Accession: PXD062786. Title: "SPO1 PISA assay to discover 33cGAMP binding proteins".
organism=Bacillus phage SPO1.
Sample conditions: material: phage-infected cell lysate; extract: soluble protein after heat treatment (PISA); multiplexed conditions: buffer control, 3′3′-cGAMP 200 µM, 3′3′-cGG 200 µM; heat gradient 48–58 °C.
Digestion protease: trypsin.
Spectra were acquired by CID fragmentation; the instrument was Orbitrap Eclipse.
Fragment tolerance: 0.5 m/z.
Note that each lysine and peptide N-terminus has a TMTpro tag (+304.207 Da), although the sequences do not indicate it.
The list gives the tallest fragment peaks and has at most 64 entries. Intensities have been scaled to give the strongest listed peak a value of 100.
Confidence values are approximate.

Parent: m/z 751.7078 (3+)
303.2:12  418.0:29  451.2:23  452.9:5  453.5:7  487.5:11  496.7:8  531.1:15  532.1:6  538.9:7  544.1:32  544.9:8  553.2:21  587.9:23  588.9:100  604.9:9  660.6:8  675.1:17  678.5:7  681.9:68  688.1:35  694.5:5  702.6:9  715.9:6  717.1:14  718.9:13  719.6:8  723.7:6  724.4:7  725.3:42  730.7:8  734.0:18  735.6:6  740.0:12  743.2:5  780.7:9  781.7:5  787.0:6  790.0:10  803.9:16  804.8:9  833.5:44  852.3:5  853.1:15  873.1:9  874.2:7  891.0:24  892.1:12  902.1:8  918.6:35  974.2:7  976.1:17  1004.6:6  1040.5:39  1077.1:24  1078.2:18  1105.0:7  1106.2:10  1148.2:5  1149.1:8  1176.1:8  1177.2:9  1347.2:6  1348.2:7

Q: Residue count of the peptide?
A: Length: 19 residues.

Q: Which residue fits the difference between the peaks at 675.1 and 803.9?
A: The gap is 128.8, which matches glutamate (E), residue mass 129.0.

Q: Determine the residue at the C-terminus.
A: Arginine, written R.

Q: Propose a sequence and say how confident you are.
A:
1. M(+15.99)GPLDASIAWSESGLDGAR (confidence 99%)

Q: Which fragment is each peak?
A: 418.0 y4, 531.1 y5, 587.9 y6, 675.1 y7, 803.9 y8, 891.0 y9, 1077.1 y10, 538.9 y10²⁺, 1148.2 y11, 1348.2 y13, 553.2 b8²⁺, 588.9 b9²⁺, 681.9 b10²⁺, 725.3 b11²⁺, 790.0 b12²⁺, 833.5 b13²⁺, 918.6 b15²⁺, 976.1 b16²⁺, 1040.5 b18²⁺, 787.0 y8-NH3, 974.2 b7-H2O, 780.7 b12-H2O²⁺, 873.1 y17²⁺ or y9-H2O, 532.1 y5 M+1, 804.8 y8 M+1, 892.1 y9 M+1, 1078.2 y10 M+1

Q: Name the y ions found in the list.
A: y4, y5, y6, y7, y8, y9, y10, y11 and y13.

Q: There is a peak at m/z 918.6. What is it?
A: That peak, m/z 918.6, is b15²⁺: the first 15 residues (MGPLDASIAWSESGL), charge 2+.

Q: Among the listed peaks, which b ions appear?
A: b8, b9, b10, b11, b12, b13, b15, b16 and b18.